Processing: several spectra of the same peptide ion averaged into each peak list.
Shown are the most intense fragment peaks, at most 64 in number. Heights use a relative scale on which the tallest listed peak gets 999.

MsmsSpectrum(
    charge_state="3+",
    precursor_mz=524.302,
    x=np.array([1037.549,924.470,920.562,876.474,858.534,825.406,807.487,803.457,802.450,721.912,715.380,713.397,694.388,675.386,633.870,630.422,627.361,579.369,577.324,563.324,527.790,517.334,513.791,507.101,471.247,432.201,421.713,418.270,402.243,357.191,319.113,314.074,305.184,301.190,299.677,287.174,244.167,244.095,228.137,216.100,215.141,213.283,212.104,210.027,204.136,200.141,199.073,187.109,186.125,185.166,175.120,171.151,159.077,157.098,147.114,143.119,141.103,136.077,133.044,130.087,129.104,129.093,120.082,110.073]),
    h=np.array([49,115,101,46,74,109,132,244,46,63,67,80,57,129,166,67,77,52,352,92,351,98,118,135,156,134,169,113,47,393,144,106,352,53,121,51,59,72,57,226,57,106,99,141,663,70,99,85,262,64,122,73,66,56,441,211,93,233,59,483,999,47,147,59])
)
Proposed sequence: [+57.0215]-IRRDDEVIVLTGK
Conf.: 80%
Other candidates: IRRD[+57.0215]DEVIVLTGK, 15%
Fragment matches for the leading candidate:
y1-H2O	129.104
y2	204.136
y1-NH3	130.087
y1	147.114
b5^2	357.191
b9^2	577.324
y3	305.184
b8^2	527.790
y2-H2O	186.125
a1	143.119
b6^2	421.713
b10^2	633.870
b7^2	471.247
b11-H2O^2	675.386
b4^2	299.677
y4	418.270
y5	517.334
y2-NH3	187.109
y8	858.534
y6	630.422
TG internal	159.077
LT internal	215.141
y3-H2O	287.174
b8-NH3	1037.549

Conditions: The sample comes from Escherichia coli. Fragmentation used: HCD.